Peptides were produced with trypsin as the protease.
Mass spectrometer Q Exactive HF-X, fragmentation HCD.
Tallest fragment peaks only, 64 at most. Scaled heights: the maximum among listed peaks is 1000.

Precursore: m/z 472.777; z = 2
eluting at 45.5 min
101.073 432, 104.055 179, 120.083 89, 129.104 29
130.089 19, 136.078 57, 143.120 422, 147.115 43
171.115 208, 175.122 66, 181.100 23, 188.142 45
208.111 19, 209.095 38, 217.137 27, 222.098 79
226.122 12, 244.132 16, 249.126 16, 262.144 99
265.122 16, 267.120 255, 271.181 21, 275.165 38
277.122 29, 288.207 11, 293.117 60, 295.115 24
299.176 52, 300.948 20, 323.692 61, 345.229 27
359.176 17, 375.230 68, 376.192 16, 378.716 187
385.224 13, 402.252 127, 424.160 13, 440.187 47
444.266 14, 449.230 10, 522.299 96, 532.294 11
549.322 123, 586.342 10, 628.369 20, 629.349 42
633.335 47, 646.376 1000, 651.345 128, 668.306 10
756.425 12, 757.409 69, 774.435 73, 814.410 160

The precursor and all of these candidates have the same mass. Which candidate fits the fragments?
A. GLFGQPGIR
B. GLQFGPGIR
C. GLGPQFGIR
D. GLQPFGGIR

Option D, GLQPFGGIR.

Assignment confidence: 99%
Interpreted peaks:
mz,ion
646.38,y6
101.07,immonium Q
143.12,a2
171.12,b2
402.25,y4
549.32,y5
120.08,immonium F
774.44,y7
757.41,y7-NH3
175.12,y1
323.69,y6²⁺
299.18,b3
629.35,y6-NH3
275.17,y5²⁺
345.23,y3
271.18,a3
359.18,PFGG internal
444.27,y8²⁺
385.22,y4-NH3
226.12,QP internal
532.29,y5-NH3
288.21,y2
Apparently also in the isolation window: MYEFLDK (2+), giving y1 147.12, y2 262.14, b2 295.12, y3 375.23, b3 424.16, y4 522.30, y5 651.35, y6 814.41